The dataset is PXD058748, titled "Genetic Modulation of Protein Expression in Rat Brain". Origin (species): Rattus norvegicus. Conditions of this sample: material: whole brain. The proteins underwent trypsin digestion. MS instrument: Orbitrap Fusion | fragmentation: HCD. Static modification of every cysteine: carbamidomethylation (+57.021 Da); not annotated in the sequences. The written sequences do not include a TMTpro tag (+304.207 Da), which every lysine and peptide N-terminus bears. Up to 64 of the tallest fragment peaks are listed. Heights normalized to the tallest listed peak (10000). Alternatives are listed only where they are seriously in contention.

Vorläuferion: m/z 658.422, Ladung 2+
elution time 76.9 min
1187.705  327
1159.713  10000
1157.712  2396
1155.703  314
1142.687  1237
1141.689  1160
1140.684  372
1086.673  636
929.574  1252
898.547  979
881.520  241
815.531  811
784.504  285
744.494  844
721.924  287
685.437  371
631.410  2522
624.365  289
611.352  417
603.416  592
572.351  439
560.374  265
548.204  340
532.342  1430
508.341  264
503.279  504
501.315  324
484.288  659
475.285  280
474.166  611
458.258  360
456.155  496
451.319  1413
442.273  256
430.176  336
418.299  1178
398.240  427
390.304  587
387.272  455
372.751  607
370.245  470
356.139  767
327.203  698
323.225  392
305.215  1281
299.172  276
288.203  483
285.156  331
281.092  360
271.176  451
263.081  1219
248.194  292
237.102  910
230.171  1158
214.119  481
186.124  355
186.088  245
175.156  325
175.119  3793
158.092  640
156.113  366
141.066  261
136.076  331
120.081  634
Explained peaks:
- 175.119: y1 +R
- 288.203: y2 +I
- 387.272: y3 +V
- 501.315: y4 +N
- 572.351: y5 +A
- 685.437: y6 +L
- 784.504: y7 +V
- 898.547: y8 +N
- 418.299: b1 +L
- 532.342: b2 +N
- 631.410: b3 +V
- 744.494: b4 +L
- 815.531: b5 +A
- 929.574: b6 +N
- 158.092: y1-17
- 271.176: y2-17
- 370.245: y3-17
- 484.288: y4-17
- 881.520: y8-17
- 390.304: a1
- 603.416: a3
- 285.156: ANV internal
- 299.172: LAN internal
- 327.203: NVL internal
- 398.240: NVLA internal
- 305.215: whole tag
Interpretation: LNVLANVIR
Certainty: 99%
Could also be: none found
PTMs: only the fixed ones
Matched intensity: 41%
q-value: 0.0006
Measured neutral mass: 1314.829 Da